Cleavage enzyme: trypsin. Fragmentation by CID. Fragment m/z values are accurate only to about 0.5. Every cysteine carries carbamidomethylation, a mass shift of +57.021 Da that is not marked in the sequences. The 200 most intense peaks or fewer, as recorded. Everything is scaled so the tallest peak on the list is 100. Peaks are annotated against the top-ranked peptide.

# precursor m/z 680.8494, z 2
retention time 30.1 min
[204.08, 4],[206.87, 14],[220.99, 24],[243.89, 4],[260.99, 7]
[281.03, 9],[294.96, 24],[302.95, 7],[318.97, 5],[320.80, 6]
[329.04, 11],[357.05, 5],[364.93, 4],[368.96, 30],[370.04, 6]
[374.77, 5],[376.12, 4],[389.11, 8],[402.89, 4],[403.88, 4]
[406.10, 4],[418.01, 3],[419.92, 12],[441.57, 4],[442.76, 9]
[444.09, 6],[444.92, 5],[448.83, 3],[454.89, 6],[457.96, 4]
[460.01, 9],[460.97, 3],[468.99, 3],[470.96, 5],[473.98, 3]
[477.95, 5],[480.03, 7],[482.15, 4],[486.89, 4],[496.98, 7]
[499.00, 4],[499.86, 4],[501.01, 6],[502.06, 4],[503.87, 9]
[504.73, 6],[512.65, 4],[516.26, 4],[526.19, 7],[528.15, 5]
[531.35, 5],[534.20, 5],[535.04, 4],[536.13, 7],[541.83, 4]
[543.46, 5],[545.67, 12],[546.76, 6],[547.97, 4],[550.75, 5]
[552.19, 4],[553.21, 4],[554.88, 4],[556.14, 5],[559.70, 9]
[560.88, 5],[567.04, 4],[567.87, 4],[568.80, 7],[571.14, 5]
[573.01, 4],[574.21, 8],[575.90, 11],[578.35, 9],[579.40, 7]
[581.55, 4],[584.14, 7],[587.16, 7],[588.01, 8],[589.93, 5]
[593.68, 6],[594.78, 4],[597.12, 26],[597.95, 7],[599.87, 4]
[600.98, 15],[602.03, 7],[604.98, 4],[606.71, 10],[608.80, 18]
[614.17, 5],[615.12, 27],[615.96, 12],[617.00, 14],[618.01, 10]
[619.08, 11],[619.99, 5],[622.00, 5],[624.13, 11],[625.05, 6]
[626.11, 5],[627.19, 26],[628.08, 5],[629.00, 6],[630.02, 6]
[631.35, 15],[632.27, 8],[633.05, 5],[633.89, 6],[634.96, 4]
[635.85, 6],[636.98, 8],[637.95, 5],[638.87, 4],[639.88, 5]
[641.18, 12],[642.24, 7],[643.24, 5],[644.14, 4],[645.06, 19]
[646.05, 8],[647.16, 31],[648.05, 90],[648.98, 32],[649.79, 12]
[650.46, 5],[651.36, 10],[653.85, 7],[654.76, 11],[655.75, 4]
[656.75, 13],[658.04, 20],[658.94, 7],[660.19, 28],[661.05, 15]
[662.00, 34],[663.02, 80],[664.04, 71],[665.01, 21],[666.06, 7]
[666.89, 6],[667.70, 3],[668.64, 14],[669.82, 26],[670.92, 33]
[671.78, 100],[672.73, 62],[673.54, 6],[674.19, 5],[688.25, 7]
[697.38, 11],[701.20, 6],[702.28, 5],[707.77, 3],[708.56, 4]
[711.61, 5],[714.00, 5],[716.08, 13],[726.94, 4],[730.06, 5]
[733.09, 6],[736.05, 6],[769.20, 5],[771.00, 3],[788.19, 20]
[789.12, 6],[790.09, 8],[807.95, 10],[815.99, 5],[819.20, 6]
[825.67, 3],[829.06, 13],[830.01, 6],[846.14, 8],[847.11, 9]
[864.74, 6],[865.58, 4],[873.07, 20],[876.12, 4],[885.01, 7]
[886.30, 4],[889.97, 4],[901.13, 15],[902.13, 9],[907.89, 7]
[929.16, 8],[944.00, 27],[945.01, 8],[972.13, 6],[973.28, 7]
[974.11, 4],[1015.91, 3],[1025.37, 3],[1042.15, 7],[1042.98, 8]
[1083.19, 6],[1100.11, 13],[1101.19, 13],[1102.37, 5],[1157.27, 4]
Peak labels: 204.08 is y2 +GK, 660.19 is y6, 788.19 is y7 +Q, 389.11 is b3 +IM[Oxidation]Q, 671.78 is p-H2O++, 661.05 is y6 iso1, 789.12 is y7 iso1
Proposed sequence: IM[Oxidation]QALQNNLDGK, probability 98%
Intensity explained: 9% | Neutral mass: 1359.684 Da